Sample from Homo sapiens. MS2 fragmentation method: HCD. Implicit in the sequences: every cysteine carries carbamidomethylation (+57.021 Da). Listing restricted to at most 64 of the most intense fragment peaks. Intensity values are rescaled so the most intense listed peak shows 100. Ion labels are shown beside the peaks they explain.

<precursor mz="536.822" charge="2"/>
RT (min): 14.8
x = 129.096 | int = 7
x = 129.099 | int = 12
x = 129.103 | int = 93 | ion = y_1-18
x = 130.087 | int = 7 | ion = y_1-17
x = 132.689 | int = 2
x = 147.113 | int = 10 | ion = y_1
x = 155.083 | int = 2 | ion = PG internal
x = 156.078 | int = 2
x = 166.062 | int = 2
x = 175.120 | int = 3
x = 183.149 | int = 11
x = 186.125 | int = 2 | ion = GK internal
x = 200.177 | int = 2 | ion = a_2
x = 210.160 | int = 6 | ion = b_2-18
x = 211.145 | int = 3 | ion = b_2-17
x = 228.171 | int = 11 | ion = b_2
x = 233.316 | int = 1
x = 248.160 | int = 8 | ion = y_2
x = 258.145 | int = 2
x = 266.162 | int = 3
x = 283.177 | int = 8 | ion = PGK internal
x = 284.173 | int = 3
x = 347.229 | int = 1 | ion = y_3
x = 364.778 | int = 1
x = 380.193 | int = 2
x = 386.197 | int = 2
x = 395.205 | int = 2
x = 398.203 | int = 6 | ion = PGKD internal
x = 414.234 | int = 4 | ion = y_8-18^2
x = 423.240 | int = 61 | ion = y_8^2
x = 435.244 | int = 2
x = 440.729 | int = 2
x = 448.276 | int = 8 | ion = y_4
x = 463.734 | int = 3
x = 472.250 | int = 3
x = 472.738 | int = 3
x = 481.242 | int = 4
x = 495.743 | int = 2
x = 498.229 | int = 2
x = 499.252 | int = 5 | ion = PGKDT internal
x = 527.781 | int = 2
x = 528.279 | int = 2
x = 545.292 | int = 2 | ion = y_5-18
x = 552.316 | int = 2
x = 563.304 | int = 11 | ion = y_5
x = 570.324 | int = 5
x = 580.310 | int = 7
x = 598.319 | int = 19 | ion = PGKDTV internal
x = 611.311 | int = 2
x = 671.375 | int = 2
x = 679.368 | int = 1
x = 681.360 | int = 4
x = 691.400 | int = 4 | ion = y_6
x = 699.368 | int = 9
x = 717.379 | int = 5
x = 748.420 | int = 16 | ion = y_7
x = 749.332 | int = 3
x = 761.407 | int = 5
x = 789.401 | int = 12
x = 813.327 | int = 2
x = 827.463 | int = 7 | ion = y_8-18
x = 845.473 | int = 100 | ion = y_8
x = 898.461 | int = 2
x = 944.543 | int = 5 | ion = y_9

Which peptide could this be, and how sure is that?
KVPGKDTVTK - 0.99

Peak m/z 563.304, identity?
The peak at m/z 563.304 is the ion y_5, which here means the last 5 residues (DTVTK), charge 1+.